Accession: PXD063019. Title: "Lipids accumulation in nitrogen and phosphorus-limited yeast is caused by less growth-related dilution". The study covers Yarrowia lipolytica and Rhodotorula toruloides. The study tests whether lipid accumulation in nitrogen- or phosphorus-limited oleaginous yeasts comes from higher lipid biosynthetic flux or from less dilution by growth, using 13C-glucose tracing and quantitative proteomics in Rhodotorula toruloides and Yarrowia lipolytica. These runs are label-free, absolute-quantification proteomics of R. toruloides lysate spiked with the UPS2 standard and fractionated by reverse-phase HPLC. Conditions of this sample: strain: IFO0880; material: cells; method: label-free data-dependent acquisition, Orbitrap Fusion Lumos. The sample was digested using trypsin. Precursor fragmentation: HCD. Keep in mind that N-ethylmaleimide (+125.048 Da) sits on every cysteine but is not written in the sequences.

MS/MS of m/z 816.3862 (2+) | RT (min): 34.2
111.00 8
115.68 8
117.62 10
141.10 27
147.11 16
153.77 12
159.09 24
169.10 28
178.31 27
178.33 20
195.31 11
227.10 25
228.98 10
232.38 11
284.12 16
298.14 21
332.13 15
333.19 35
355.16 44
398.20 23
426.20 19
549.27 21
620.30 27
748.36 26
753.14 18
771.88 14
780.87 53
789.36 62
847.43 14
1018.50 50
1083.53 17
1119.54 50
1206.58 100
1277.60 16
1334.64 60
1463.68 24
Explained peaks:
ion	m/z
y(1)	147.11
y(2)	333.19
y(4)	549.27
y(5)	620.30
y(6)	748.36
y(7)	847.43
y(9)	1018.50
y(10)	1119.54
y(11)	1206.58
y(12)	1277.60
y(13)	1334.64
y(14)	1463.68
y(15)^2	780.87
b(2)	169.10
b(3)	298.14
b(4)	355.16
b(5)	426.20
y(15)-18^2	771.88
a(2)	141.10
a(5)	398.20
int. PE	227.10
int. PEG	284.12
immonium W	159.09
Match: APEGASTGNVQASEWK
Estimated probability: 99%
Mods: none
Calculated mass: 1630.7587 Da
Precursor error: -0.5 ppm
Matched intensity: 76%
Neutral mass: 1630.758 Da
Stretches of unproven order: G8-N9, S13-E14